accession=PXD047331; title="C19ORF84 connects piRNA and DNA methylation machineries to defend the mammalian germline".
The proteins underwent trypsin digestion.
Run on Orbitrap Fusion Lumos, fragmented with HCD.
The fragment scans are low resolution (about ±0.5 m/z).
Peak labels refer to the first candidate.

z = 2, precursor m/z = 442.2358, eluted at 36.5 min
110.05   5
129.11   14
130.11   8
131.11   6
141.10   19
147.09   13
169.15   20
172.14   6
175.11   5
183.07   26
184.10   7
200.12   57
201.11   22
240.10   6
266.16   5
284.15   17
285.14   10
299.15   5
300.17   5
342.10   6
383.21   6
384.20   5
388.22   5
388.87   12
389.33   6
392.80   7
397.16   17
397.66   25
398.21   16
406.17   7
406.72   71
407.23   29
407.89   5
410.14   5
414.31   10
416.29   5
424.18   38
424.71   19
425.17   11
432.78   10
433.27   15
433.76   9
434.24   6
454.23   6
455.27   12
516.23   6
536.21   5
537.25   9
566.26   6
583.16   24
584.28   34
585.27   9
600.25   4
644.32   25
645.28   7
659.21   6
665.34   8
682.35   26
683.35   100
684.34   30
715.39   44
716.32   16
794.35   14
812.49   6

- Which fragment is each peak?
  y1-H2O at 129.11, a2 at 141.10, y1 at 147.09, b2 at 169.15, y2-H2O at 200.12, b3 at 240.10, y10^2+ at 406.72, precursor-H2O^2+ at 433.27, b6 at 455.27, y6 at 516.23, y8 at 644.32, y8 isotope at 645.28, y9 at 715.39, y9 isotope at 716.32, y10-H2O at 794.35, y10 at 812.49

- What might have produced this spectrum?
  APAGASGGPAK [confident, 99%]